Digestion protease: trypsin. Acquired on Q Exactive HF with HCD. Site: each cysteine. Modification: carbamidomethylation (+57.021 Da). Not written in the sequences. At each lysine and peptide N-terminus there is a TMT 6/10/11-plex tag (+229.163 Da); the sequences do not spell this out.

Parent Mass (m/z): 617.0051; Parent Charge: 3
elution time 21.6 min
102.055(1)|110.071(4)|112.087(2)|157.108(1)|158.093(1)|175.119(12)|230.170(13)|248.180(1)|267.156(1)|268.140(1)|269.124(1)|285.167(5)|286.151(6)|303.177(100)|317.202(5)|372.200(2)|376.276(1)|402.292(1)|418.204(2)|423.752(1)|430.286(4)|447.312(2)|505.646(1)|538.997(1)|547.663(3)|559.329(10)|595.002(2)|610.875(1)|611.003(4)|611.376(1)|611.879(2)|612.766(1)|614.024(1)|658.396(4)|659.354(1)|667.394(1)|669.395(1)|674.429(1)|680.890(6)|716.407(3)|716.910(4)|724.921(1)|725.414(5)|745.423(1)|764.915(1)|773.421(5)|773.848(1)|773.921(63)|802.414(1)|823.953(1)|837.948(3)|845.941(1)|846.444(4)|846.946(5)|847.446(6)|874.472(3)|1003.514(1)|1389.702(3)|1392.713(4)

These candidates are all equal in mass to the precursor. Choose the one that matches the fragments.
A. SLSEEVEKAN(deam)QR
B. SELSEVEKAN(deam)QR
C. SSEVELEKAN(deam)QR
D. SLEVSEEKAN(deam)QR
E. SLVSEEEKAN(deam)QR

D, peptide SLEVSEEKAN(deam)QR. How many b and y ions does each candidate match? 12 for A, 12 for B, 11 for C, 15 for D and 13 for E.

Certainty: high
Interpreted peaks:
102.055: E immonium
112.087: R-NH3 immonium
157.108: y1-H2O+
158.093: y1-NH3+
175.119: y1+
230.170: tag ion
285.167: y2-H2O+
286.151: y2-NH3+
303.177: y2+
317.202: b1+
402.292: a2+
418.204: y3+
423.752: y5++
430.286: b2+
559.329: b3+
611.003: p-H2O+++
658.396: b4+
680.890: b8++
716.407: b9++
716.910: b9++ iso1
745.423: b5+
764.915: b10-H2O++
773.921: b10++
837.948: b11++
874.472: b6+
1003.514: b7+